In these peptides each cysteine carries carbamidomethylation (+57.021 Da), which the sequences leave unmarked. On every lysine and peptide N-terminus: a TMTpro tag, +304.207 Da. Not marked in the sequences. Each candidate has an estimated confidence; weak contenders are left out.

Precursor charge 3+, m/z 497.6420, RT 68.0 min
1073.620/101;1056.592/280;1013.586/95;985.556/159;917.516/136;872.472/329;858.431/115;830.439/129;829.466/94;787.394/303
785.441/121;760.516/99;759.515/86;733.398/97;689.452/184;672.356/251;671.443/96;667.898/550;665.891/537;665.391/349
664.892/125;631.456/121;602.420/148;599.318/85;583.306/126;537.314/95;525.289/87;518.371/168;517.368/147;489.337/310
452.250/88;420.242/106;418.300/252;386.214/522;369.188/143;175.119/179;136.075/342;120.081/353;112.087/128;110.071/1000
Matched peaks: y1 175.119 | y4 386.214 | y10 1073.620 | y10^2 537.314 | b1 418.300 | b2 489.337 | b3 602.420 | b4 689.452 | y4-NH3 369.188 | y5-NH3 525.289 | y6-NH3 672.356 | y7-NH3 785.441 | y8-NH3 872.472 | y9-NH3 985.556 | y10-NH3 1056.592 | b4-H2O 671.443 | imm. R-NH3 112.087 | imm. F 120.081
Ranked matches: {"LALSLFRPGGR": 0.99}
PTMs: only the fixed ones | Elemental formula: C62[13C]7H116N18[15N]2O16 | Theoretical neutral mass: 1489.9054 Da | Precursor mass error: -0.8 ppm | Bonds covered: 6 of 10 | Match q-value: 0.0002 | Protein: Splicing factor, arginine/serine-rich 19 (SCAF1, Q9H7N4) | Species: Homo sapiens | Precursor neutral mass: 1489.904 Da | Residues whose order the peaks leave open: L5-R7, P8-G10

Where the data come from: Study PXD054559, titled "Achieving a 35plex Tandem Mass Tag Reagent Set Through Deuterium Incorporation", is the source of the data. Sample: Homo sapiens. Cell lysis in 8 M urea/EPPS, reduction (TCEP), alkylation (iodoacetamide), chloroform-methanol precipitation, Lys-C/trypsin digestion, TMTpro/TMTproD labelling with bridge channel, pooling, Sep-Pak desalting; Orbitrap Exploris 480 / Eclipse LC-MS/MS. Sample details: material: cells. Enzymatic digestion was performed using trypsin. Tandem mass spectra were obtained by HCD.